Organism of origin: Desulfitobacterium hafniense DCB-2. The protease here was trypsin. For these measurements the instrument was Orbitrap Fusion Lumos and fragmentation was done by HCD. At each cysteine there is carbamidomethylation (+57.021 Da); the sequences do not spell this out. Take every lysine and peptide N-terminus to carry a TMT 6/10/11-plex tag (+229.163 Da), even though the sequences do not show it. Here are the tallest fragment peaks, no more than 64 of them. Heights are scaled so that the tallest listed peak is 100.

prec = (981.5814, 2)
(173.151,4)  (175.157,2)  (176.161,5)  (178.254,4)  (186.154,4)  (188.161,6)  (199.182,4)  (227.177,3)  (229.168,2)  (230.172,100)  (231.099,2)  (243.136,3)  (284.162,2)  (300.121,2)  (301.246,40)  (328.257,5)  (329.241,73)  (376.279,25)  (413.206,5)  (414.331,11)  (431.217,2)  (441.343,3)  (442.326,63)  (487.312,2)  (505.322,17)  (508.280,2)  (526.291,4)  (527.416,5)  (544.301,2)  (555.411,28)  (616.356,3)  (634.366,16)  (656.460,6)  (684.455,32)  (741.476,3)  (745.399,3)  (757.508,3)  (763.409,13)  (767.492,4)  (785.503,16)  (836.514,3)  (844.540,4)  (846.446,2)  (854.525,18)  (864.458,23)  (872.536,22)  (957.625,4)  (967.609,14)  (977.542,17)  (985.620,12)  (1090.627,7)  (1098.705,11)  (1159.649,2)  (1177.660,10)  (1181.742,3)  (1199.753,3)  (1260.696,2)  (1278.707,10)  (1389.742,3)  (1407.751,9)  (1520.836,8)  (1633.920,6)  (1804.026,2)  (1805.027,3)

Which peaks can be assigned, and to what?
y1 = 376.28, y2 = 505.32, y3 = 634.37, y4 = 763.41, y5 = 864.46, y6 = 977.54, y7 = 1090.63, y8 = 1177.66, y9 = 1278.71, y10 = 1407.75, y11 = 1520.84, y12 = 1633.92, b1 = 329.24, b2 = 442.33, b3 = 555.41, b4 = 684.46, b5 = 785.50, b6 = 872.54, b7 = 985.62, b8 = 1098.71, b9 = 1199.75, y2-H2O = 487.31, y3-H2O = 616.36, y4-H2O = 745.40, y5-H2O = 846.45, y8-H2O = 1159.65, y9-H2O = 1260.70, y10-H2O = 1389.74, b5-H2O = 767.49, b6-H2O = 854.53, b7-H2O = 967.61, b9-H2O = 1181.74, a1 = 301.25, a2 = 414.33, a3 = 527.42, a4 = 656.46, a5 = 757.51, a6 = 844.54, a7 = 957.63, internal-II-CO = 199.18, internal-II = 227.18, internal-ET = 231.10, internal-IE = 243.14, internal-IETS = 431.22, intact tag = 230.17

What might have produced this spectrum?
VIIETSLLTEEEK (prob. 99%)

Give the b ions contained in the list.
b1, b2, b3, b4, b5, b6, b7, b8 and b9.

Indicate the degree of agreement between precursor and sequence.
Calc. m/z 981.5742, error +7.3 ppm.

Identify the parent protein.
Deoxyribose-phosphate aldolase (deoC, B8FUK9), residues 128 to 140.